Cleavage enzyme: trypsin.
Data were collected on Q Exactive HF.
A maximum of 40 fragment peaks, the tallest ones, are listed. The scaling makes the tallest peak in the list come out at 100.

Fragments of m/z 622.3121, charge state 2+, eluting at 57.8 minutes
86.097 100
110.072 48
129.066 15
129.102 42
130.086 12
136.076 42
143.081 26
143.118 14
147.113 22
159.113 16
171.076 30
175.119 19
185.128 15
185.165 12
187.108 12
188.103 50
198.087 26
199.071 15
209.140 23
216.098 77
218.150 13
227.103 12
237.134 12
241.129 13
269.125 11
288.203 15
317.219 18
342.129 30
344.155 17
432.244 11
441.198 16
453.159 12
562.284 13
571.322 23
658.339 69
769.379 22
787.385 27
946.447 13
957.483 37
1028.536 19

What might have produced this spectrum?
NTAGIEPEDVAK - 99%

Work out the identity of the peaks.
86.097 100 Imm-L/I
110.072 48 unknown
129.066 15 int(AG)
129.102 42 y1-18
130.086 12 y1-17
136.076 42 unknown
143.081 26 unknown
143.118 14 unknown
147.113 22 y1
159.113 16 unknown
171.076 30 unknown
175.119 19 unknown
185.128 15 unknown
185.165 12 unknown
187.108 12 unknown
188.103 50 a2
198.087 26 b2-18
199.071 15 b2-17
209.140 23 unknown
216.098 77 b2
218.150 13 y2
227.103 12 int(EP)
237.134 12 unknown
241.129 13 unknown
269.125 11 b3-18
288.203 15 unknown
317.219 18 y3
342.129 30 int(PED)
344.155 17 b4
432.244 11 y4
441.198 16 int(PEDV)
453.159 12 unknown
562.284 13 unknown
571.322 23 unknown
658.339 69 y6
769.379 22 y7-18
787.385 27 y7
946.447 13 unknown
957.483 37 y9
1028.536 19 unknown

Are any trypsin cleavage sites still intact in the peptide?
No missed cleavages.

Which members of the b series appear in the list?
b2 and b4.